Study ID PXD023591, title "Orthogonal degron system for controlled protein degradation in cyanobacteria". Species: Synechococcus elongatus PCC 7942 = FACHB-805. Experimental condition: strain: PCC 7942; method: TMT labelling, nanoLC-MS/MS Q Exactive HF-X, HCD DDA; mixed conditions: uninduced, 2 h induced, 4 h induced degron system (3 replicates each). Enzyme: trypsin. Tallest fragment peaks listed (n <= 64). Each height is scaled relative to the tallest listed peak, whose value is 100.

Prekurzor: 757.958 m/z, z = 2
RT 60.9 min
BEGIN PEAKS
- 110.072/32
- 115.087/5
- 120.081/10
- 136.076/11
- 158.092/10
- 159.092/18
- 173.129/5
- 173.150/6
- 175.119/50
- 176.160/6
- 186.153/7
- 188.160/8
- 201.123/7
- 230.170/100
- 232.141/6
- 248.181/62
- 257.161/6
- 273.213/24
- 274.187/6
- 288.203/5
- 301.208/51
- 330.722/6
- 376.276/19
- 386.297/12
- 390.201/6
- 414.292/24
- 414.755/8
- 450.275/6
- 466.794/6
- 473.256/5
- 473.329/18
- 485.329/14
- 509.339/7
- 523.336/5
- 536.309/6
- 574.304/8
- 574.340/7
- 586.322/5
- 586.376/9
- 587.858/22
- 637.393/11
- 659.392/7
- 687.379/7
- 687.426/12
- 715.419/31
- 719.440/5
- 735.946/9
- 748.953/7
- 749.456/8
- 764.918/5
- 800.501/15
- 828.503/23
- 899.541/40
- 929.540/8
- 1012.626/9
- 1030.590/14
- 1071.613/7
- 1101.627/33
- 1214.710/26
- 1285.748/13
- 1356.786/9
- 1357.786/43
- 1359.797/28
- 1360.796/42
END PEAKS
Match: [+229.1629]-AIATELAIQTVR - very high
Calculated mass: 1513.9031 Da
Cleavages seen: 10 of 11
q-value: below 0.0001
Neutral mass: 1513.901 Da
Fragment ions: 158.09 is y1-NH3, 173.13 is internal-TV-CO, 175.12 is y1, 201.12 is internal-TV, 230.17 is tag ion, 257.16 is y2-NH3, 273.21 is a1, 274.19 is y2, 301.21 is b1, 386.30 is a2, 414.29 is b2, 485.33 is b3, 586.38 is b4, 687.43 is a5, 715.42 is b5, 748.95 is precursor-H2O++, 749.46 is precursor-H2O++ M+1, 800.50 is y7, 828.50 is b6, 899.54 is b7, 929.54 is y8, 1012.63 is b8, 1030.59 is y9, 1101.63 is y10, 1214.71 is y11